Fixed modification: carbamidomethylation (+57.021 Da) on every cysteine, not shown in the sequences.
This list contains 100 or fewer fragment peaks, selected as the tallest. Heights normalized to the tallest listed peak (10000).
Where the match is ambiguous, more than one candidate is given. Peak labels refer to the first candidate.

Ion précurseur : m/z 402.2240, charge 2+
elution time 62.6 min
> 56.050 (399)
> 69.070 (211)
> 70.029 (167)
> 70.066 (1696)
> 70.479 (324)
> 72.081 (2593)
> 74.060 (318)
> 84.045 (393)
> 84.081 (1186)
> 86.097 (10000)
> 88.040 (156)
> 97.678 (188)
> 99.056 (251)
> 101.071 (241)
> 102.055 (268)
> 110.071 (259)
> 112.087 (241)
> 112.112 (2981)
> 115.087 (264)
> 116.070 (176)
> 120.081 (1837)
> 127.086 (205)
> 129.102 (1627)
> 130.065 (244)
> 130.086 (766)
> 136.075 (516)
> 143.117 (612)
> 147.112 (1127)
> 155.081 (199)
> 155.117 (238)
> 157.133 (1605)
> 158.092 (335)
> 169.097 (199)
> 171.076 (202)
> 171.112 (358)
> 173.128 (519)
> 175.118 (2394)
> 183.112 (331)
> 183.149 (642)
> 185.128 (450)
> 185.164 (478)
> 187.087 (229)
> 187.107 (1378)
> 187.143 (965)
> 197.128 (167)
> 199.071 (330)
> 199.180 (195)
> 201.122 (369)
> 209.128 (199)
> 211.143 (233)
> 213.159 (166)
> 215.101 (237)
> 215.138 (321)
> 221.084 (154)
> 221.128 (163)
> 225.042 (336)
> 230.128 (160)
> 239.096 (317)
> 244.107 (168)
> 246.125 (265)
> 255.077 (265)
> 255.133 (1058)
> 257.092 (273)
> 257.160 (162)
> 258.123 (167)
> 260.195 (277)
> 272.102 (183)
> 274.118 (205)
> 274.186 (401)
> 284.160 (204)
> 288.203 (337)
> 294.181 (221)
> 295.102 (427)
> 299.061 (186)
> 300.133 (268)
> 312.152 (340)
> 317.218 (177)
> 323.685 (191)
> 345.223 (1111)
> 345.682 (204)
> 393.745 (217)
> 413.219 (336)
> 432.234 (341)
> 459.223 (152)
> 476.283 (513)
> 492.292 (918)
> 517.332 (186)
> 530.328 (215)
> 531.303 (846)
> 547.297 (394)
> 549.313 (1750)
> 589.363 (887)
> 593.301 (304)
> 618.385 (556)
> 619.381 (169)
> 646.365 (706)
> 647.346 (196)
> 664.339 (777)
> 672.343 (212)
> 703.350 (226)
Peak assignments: y1 +R at 175.12; y2 +V at 274.19; y3 +A at 345.22; y4 +F at 492.29; y5 +G at 549.31; y6 +D at 664.34; b2 +[+26.0157]-LD at 255.13; b3 +G at 312.15; b4 +F at 459.22; y1-NH3 at 158.09; y2-NH3 at 257.16; a1 at 112.11; a3 at 284.16; internal-AV-CO at 143.12; internal-AV at 171.11; immonium V at 72.08; immonium L/I at 86.10; immonium D at 88.04; immonium R-NH3 at 112.09; immonium F at 120.08
Best match: [+26.0157]-LDGFAVR
Posterior probability: 85%
Runners-up: another sequence or form (15%)
Share of listed intensity explained: 47%
Bond coverage: 6 of 6
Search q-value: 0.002
Observed mass: 802.433 Da
Order not shown by the fragments: none

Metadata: Proteolysis was carried out with trypsin. Precursors were fragmented using HCD; instrument: Q Exactive Plus.